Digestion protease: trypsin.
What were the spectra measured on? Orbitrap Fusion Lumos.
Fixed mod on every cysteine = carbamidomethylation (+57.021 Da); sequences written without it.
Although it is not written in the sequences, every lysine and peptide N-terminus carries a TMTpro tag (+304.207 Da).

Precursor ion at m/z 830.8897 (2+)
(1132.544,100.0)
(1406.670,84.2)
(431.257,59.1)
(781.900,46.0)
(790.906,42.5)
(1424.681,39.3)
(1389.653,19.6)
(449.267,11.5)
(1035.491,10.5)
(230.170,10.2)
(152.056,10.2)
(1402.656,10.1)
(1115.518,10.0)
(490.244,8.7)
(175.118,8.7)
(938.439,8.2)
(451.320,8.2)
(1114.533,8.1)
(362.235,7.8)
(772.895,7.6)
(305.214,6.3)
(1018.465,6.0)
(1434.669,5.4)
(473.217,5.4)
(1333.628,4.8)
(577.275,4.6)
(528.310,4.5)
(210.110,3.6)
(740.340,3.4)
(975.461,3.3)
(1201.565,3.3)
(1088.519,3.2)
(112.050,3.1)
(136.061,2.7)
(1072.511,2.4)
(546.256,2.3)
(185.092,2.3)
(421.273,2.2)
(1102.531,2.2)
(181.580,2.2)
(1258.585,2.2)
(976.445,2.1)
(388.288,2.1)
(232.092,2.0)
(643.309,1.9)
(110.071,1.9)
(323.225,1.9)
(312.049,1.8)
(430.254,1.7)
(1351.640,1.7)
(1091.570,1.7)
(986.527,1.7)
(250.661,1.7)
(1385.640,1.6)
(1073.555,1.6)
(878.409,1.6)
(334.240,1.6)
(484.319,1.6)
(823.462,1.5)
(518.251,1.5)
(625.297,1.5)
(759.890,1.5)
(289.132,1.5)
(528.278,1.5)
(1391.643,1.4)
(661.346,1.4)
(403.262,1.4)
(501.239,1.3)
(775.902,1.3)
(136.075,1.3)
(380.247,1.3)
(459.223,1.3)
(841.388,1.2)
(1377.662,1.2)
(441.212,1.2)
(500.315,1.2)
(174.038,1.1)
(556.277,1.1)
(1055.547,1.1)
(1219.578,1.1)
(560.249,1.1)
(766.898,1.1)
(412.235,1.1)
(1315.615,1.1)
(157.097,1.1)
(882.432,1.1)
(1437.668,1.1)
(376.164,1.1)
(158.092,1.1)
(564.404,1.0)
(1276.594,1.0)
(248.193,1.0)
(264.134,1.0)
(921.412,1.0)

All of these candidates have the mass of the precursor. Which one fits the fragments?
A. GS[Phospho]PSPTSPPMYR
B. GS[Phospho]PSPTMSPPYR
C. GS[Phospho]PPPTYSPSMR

C (GS[Phospho]PPPTYSPSMR). Matched fragment ions of the b and y series: 5 for A, 5 for B and 10 for C.

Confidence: 99%
Fragment annotation:
mz,ion
1132.544,y10+
431.257,b2-H3PO4+
781.900,precursor-H3PO4++
1035.491,y9+
1115.518,y10-NH3+
490.244,y4+
175.118,y1+
938.439,y8+
1114.533,y10-H2O+
362.235,b1+
305.214,cleaved tag
1018.465,y9-NH3+
473.217,y4-NH3+
577.275,y5+
528.310,b3-H3PO4+
740.340,y6+
1201.565,y11-H3PO4+
546.256,PPTYS internal
185.092,SP internal
643.309,PPPTYS internal
986.527,b7-H3PO4+
1073.555,b8-H3PO4+
334.240,a1+
823.462,b6-H3PO4+
518.251,y9++
289.132,y2-NH3+
501.239,a2+
136.075,Imm-Y
459.223,PPTY internal
841.388,y7+
556.277,PPPTY internal
560.249,y5-NH3+
157.097,SP-CO internal
376.164,y3-NH3+
158.092,y1-NH3+
921.412,y8-NH3+